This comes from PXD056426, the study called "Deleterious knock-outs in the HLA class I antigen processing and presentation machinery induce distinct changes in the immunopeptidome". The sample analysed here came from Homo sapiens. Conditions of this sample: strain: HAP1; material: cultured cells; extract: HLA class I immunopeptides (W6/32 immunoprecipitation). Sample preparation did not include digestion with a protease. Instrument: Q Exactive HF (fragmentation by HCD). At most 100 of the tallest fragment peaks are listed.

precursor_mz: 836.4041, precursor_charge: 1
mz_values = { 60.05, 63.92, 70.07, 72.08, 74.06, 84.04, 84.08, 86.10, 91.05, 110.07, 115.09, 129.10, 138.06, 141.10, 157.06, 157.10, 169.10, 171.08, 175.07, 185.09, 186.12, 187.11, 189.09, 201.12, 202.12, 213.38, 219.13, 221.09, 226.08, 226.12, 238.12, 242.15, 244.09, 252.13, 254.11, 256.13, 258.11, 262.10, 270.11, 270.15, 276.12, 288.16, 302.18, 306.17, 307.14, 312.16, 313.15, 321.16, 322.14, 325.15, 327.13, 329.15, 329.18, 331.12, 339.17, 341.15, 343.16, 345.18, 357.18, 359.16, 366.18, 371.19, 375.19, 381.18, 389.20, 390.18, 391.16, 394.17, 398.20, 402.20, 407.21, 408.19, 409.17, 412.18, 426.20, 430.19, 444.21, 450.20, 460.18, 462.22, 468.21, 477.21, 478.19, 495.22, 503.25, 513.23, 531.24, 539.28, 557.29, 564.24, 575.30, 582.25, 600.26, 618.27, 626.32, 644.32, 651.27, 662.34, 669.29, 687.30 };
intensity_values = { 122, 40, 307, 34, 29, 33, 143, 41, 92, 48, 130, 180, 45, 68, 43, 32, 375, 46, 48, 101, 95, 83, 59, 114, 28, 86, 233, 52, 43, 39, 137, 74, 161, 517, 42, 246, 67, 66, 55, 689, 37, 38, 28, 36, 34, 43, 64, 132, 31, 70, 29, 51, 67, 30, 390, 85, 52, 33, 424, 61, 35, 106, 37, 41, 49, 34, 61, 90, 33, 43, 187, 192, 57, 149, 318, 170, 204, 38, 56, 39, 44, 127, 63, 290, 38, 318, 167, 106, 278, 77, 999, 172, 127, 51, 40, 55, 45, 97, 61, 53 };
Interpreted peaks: y2 +SL 219.13, y3 +S 306.17, y4 +T 407.21, y6 +PA 575.30, y7 +S 662.34, b2 +SS 175.07, b3 +S 262.10, b4 +P 359.16, b5 +A 430.19, b6 +T 531.24, b7 +S 618.27, y2-H2O 201.12, y3-H2O 288.16, y4-H2O 389.20, y6-H2O 557.29, y7-H2O 644.32, b4-H2O 341.15, b5-H2O 412.18, b6-H2O 513.23, b7-H2O 600.26, b8-H2O 687.30, a1 60.05, a5 402.20, a6 503.25, internal-SPA-H2O 238.12, internal-PAT-H2O 252.13, internal-SPA 256.13, internal-TSS-H2O 258.11, internal-PAT 270.15, internal-TSS 276.12, internal-SSPA 343.16, internal-SPAT 357.18, internal-PATSS 444.21, imm(P) 70.07, imm(T) 74.06, imm(L/I) 86.10
Proposed peptides:
  SSSPATSSL, 0.99
Elemental formula: C33H57N9O16
Calculated mass: 835.3923 Da
Bonds covered: 6 of 8
Protein: Histone lysine demethylase PHF8 (PHF8, Q9UPP1)
Species: Homo sapiens
Precursor neutral mass: 835.397 Da
Stretches of unproven order: S8-L9